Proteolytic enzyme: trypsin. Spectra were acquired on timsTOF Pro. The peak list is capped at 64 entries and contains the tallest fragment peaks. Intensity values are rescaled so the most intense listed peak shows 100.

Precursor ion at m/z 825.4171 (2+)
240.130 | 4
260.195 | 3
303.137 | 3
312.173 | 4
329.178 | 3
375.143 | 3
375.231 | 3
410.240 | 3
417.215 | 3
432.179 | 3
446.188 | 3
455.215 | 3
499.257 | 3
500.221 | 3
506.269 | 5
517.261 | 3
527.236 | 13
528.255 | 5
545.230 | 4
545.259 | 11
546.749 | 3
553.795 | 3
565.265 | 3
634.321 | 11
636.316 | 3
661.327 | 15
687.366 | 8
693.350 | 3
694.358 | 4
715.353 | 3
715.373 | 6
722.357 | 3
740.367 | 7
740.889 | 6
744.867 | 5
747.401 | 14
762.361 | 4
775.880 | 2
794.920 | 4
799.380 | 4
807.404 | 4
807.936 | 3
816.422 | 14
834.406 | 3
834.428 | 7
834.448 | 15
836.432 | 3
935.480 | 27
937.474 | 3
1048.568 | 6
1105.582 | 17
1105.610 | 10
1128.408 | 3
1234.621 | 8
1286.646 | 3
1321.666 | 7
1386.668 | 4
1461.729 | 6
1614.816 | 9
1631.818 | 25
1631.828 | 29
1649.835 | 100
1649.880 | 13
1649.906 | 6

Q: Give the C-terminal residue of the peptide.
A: Residue: lysine (K).

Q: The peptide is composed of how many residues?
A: It contains 16 residues.

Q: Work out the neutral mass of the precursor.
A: (m/z − 1.00728) × 2 = 1648.820 Da.

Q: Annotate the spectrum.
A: 260.20 y2, 329.18 b4, 375.23 y3, 506.27 y4, 517.26 a6, 527.24 b6-H2O, 545.26 b6, 634.32 y5, 661.33 y12 2+, 687.37 a8, 715.35 b8, 740.37 y14 2+, 747.40 y6, 775.88 y15 2+, 816.42 b9, 834.45 y7, 935.48 y8, 1048.57 y9, 1105.58 y10, 1234.62 y11, 1321.67 y12, 1461.73 y14-H2O, 1649.84 precursor

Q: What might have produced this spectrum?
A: VAGTSEGLTSLQMDIK [99%]

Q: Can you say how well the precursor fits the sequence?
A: Error -8.8 ppm vs. calculated m/z 825.4244.